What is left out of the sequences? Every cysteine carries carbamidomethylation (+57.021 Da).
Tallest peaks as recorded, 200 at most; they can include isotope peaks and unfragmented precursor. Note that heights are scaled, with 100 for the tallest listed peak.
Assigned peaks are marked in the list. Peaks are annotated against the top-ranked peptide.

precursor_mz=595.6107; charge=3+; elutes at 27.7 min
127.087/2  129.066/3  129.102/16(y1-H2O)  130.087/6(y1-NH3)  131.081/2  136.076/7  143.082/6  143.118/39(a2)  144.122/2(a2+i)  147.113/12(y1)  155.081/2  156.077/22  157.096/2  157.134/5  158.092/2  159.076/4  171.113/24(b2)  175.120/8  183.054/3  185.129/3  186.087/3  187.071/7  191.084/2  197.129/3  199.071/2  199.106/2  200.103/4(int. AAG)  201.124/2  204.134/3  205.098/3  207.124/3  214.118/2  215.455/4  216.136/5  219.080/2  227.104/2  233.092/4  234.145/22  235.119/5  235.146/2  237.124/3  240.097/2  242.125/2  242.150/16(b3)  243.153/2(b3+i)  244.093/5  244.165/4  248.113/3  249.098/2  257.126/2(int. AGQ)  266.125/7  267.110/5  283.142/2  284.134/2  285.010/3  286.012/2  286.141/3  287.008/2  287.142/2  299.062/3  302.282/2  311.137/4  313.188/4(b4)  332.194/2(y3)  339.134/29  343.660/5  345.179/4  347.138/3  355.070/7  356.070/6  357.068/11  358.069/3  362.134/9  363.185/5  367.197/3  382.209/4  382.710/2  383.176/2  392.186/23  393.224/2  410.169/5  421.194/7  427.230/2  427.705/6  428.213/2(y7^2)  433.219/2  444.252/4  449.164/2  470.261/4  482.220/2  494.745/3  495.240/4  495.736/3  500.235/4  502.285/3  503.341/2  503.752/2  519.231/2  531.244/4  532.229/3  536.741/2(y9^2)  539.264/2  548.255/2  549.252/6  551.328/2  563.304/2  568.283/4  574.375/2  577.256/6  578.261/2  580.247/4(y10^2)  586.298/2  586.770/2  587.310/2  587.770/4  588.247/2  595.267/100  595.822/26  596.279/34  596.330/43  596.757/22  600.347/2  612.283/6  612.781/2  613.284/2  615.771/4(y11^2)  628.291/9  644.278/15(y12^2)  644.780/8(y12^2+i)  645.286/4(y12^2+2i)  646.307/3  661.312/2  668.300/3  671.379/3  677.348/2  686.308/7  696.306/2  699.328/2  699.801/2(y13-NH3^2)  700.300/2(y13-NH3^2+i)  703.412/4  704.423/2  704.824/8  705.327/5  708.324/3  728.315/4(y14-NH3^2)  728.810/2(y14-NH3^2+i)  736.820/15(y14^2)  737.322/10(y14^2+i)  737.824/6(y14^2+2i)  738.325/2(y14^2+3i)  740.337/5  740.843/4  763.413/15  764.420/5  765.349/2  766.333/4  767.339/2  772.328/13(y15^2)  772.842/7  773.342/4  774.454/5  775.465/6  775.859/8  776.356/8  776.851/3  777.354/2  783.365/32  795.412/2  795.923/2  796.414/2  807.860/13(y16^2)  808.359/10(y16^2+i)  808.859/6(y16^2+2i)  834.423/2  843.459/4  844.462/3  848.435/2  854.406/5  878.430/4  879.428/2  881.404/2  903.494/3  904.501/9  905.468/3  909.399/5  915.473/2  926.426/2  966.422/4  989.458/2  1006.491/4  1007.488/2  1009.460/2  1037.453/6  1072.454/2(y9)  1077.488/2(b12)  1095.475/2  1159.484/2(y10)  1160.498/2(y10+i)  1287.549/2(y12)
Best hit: GIAAGQGASCGFGM[Dioxidation]RGQK
Match confidence: 35%
Measured neutral mass: 1783.810 Da

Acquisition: Species: Ectocarpus siliculosus. Conditions of this sample: strain: Ec32; material: histones from isolated nuclei; extract: acid-extracted histones, SDS-PAGE gel band, protease digest. Protease for the digest: trypsin. Spectra were recorded on Q Exactive HF-X using HCD fragmentation.